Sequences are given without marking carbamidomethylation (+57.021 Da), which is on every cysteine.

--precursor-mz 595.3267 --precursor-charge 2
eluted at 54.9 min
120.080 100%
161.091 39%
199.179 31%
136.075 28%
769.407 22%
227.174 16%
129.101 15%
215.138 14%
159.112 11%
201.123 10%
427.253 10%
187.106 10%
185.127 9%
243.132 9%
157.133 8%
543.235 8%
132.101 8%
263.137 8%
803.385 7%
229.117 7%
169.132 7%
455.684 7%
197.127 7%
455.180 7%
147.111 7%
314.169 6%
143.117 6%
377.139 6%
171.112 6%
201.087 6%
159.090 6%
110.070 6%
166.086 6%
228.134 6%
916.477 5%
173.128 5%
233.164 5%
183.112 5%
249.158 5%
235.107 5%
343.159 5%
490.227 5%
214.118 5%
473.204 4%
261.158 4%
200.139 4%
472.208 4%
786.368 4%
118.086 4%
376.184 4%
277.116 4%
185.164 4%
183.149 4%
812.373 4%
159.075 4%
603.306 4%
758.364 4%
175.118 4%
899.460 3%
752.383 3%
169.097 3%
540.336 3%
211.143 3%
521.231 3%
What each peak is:
- 161.091: y2
- 227.174: b2
- 427.253: b4
- 540.336: b5
- 769.407: b7
- 916.477: b8
- 752.383: b7-NH3
- 199.179: a2
- 314.169: internal IAE
- 343.159: internal LND
- 376.184: internal DFL
- 490.227: internal LNDF
- 120.080: imm F
Candidates, best first:
1. LIAELNDFLAA (confidence 99%)
Formula: C55H88N12O17
Theoretical neutral mass: 1188.6390 Da
Neutral mass: 1188.639 Da
Stretches of unproven order: A3-E4, N6-D7

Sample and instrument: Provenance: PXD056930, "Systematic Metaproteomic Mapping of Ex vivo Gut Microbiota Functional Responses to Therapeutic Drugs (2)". Digestion enzyme: trypsin. For these measurements the instrument was Orbitrap Exploris 480 and fragmentation was done by HCD.